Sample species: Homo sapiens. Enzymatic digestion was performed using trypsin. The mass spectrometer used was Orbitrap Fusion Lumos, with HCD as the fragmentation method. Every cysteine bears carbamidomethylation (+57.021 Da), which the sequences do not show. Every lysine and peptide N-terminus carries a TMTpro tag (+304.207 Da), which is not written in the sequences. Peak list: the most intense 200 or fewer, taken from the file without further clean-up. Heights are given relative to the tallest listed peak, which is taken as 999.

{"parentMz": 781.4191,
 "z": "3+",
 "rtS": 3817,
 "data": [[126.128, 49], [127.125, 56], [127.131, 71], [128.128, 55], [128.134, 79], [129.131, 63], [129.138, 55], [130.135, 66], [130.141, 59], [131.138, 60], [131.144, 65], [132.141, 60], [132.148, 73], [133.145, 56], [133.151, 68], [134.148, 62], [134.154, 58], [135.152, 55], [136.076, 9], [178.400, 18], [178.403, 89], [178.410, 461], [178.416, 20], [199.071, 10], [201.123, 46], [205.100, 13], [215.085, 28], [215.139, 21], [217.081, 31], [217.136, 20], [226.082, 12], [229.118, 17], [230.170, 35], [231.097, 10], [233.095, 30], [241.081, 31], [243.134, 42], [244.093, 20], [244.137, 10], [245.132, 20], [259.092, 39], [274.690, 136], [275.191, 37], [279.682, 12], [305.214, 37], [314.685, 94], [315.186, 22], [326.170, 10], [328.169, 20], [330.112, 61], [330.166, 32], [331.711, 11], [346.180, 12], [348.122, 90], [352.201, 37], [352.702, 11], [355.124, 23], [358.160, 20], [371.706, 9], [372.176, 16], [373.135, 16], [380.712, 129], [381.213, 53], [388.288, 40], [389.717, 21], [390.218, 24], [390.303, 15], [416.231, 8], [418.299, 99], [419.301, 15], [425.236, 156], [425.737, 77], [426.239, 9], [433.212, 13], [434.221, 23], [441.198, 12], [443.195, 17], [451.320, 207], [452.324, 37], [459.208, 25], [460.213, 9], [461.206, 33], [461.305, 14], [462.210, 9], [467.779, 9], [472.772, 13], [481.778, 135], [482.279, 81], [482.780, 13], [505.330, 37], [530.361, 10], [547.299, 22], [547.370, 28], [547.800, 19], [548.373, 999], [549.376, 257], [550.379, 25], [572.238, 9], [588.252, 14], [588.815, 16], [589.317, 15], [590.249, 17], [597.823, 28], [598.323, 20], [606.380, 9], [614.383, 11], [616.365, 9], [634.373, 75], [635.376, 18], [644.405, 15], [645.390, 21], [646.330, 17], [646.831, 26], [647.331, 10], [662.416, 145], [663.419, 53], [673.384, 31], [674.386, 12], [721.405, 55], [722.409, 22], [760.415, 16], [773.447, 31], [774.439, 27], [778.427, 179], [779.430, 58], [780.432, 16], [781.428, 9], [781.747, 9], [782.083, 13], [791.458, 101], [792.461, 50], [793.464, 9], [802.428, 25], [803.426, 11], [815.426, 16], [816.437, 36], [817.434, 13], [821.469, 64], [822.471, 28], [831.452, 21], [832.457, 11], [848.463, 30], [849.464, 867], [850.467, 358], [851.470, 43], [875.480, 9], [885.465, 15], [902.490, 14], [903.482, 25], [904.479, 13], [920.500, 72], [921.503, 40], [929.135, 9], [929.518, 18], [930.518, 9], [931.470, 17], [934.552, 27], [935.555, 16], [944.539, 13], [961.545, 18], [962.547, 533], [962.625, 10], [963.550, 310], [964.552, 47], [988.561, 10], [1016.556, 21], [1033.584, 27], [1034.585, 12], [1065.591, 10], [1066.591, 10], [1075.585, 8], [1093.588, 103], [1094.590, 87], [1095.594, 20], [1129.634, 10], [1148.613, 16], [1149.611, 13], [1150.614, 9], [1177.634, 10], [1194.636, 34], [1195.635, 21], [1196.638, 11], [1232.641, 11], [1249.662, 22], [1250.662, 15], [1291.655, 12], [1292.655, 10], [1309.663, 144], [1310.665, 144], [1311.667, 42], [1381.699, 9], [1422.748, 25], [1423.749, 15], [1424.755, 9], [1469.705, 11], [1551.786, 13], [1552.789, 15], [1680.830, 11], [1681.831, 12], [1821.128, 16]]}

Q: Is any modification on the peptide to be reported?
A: No modification to report.

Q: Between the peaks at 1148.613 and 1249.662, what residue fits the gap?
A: Gap: 101.049 | Match: threonine (T) | Residue mass: 101.048

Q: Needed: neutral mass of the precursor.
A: A neutral mass of 2341.235 Da follows from (m/z − 1.00728) × 3.

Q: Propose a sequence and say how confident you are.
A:
1) LSESGAIMTDLEENPK (prob. 99%)

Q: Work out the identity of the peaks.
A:
- 451.320: y1
- 548.373: y2
- 274.690: y2²⁺
- 662.416: y3
- 331.711: y3²⁺
- 791.458: y4
- 920.500: y5
- 1033.584: y6
- 1148.613: y7
- 1249.662: y8
- 418.299: b1
- 505.330: b2
- 634.373: b3
- 721.405: b4
- 778.427: b5
- 849.464: b6
- 962.547: b7
- 1093.588: b8
- 1194.636: b9
- 1309.663: b10
- 1422.748: b11
- 1551.786: b12
- 1680.830: b13
- 530.361: y2-H2O
- 644.405: y3-H2O
- 645.390: y3-NH3
- 773.447: y4-H2O
- 774.439: y4-NH3
- 902.490: y5-H2O
- 903.482: y5-NH3
- 1016.556: y6-NH3
- 1232.641: y8-NH3
- 616.365: b3-H2O
- 760.415: b5-H2O
- 831.452: b6-H2O
- 944.539: b7-H2O
- 1075.585: b8-H2O
- 1291.655: b10-H2O
- 390.303: a1
- 606.380: a3
- 821.469: a6
- 934.552: a7
- 1065.591: a8
- 199.071: internal SE-H2O
- 201.123: internal DL-CO
- 205.100: internal MT-CO
- 215.085: internal MT-H2O
- 215.139: internal LE-CO
- 217.081: internal SE
- 217.136: internal IM-CO
- 226.082: internal EN-H2O
- 229.118: internal DL
- 231.097: internal EE-CO
- 233.095: internal MT
- 241.081: internal EE-H2O
- 243.134: internal LE
- 244.093: internal EN
- 245.132: internal IM
- 259.092: internal EE
- 328.169: internal IMT-H2O
- 330.112: internal MTD-H2O
- 330.166: internal TDL
- 346.180: internal IMT
- 348.122: internal MTD
- 355.124: internal EEN-H2O
- 358.160: internal DLE
- 372.176: internal LEE
- 373.135: internal EEN
- 459.208: internal TDLE
- 461.206: internal IMTD
- 305.214: whole tag
- 126.128: reporter
- 127.125: reporter
- 127.131: reporter
- 128.128: reporter
- 128.134: reporter
- 129.131: reporter
- 129.138: reporter
- 130.135: reporter
- 130.141: reporter
- 131.138: reporter
- 131.144: reporter
- 132.141: reporter
- 132.148: reporter
- 133.145: reporter
- 133.151: reporter
- 134.148: reporter
- 134.154: reporter
- 135.152: reporter
- 244.137: internal LE M+1
- 275.191: y2²⁺ M+1
- 419.301: b1 M+1
- 452.324: y1 M+1
- 460.213: internal TDLE M+1
- 462.210: internal IMTD M+1
- 549.376: y2 M+1
- 550.379: y2 M+2
- 635.376: b3 M+1
- 663.419: y3 M+1
- 722.409: b4 M+1
- 779.430: b5 M+1
- 780.432: b5 M+2
- 781.428: b5 M+3
- 792.461: y4 M+1
- 793.464: y4 M+2
- 822.471: a6 M+1
- 832.457: b6-H2O M+1
- 850.467: b6 M+1
- 851.470: b6 M+2
- 904.479: y5-NH3 M+1
- 921.503: y5 M+1
- 935.555: a7 M+1
- 963.550: b7 M+1
- 964.552: b7 M+2
- 1034.585: y6 M+1
- 1066.591: a8 M+1
- 1094.590: b8 M+1
- 1095.594: b8 M+2
- 1149.611: y7 M+1
- 1150.614: y7 M+2
- 1195.635: b9 M+1
- 1196.638: b9 M+2
- 1250.662: y8 M+1
- 1292.655: b10-H2O M+1
- 1310.665: b10 M+1
- 1311.667: b10 M+2
- 1423.749: b11 M+1
- 1424.755: b11 M+2
- 1552.789: b12 M+1
- 1681.831: b13 M+1

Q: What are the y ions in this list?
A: y1, y2, y3, y4, y5, y6, y7 and y8.

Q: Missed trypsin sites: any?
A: No, none.